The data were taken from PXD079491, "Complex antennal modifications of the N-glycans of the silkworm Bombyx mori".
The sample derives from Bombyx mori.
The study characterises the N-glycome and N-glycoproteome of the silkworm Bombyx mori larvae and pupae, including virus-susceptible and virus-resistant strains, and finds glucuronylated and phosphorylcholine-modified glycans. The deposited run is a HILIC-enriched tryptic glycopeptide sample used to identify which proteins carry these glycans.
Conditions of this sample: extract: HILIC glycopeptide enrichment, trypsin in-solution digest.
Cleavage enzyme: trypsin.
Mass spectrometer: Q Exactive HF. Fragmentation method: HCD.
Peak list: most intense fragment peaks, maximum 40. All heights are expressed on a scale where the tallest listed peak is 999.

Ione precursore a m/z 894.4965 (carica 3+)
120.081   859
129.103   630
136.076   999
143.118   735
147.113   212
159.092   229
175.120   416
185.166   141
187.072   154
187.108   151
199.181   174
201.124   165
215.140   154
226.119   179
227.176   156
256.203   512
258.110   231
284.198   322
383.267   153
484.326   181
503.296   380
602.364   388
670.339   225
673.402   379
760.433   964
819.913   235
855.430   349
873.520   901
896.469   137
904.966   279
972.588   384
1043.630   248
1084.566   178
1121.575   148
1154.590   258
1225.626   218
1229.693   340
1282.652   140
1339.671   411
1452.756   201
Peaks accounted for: nothing assigned
Best candidate: no reliable match
Observed mass: 2680.468 Da